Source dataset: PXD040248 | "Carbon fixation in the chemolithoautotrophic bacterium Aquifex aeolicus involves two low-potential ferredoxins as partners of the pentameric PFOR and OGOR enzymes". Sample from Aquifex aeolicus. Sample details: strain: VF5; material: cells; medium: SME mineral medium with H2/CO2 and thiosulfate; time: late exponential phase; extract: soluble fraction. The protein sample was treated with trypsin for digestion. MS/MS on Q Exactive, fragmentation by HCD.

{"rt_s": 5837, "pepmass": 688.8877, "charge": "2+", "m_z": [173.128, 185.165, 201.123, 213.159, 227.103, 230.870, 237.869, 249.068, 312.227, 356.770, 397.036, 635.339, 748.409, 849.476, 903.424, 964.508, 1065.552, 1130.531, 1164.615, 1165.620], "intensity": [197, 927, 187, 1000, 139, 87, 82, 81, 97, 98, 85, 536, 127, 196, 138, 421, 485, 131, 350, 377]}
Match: VIVTN(+0.98)TLPVYEK 0.90
Mods: deamidation on N5; Chemical formula: C64H105N13O20; Monoisotopic mass: 1375.7599 Da; Precursor error: +0.7 ppm; Bonds covered: 5 of 11; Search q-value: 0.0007; From protein: Ribose-phosphate pyrophosphokinase (prs, O67556); Species: Aquifex aeolicus; Order not fixed by the main ion series: V1-I2, T6-L7, P8-K12
Annotation:
- 173.128: int VT-CO
- 185.165: a2
- 201.123: int VT
- 213.159: b2
- 312.227: b3
- 635.339: y5
- 849.476: y7
- 964.508: y8
- 1065.552: y9
- 1164.615: y10
- 1165.620: y10+i